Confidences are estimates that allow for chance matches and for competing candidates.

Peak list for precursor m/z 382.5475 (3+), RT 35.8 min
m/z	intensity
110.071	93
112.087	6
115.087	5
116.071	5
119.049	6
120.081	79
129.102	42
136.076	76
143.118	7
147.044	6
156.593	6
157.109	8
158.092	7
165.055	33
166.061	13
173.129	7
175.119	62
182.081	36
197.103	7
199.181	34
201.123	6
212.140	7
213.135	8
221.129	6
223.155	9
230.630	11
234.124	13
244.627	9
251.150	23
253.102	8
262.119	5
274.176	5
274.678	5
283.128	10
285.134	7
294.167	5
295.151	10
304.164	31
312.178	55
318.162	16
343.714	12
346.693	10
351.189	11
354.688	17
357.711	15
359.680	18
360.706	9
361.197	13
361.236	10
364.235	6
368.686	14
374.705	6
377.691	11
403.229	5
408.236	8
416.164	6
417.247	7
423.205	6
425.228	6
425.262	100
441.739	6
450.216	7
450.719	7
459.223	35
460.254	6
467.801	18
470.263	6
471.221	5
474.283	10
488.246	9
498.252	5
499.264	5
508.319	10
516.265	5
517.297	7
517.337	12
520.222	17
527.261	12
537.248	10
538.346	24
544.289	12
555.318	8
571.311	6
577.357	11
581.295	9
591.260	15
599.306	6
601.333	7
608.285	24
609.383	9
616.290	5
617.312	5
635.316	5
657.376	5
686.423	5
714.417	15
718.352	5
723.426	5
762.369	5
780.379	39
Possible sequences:
  KM(+15.99)FNALIHR (confidence 99%)
Theoretical neutral mass: 1144.6175 Da | Precursor error: +2.7 ppm | Cleavages seen: 6 of 8 | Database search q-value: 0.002 | Protein's organism: Homo sapiens | Measured neutral mass: 1144.621 Da | Order not fixed by the main ion series: K1-F3
Fragment matches: 425.262 = y3; 110.071 = imm. H; 120.081 = imm. F; 175.119 = y1; 312.178 = y2; 538.346 = y4; 608.285 = b5; 520.222 = b4-NH3; 591.260 = b5-NH3; 544.289 = b5-CH4SO; 537.248 = b4; 295.151 = y2-NH3; 609.383 = y5; 213.135 = y3 2+; 157.109 = y1-H2O; 408.236 = y3-NH3; 212.140 = b2-CH4SO; 158.092 = y1-NH3; 112.087 = imm. R-NH3; 156.593 = y2 2+; 423.205 = b3; 364.235 = int. LIH; 294.167 = y2-H2O; 723.426 = y6; 657.376 = b6-CH4SO

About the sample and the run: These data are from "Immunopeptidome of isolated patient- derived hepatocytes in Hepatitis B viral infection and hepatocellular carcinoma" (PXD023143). Organism of origin: Homo sapiens. The peptides were measured without protease digestion. How were the spectra acquired? On Orbitrap Fusion Lumos, using HCD.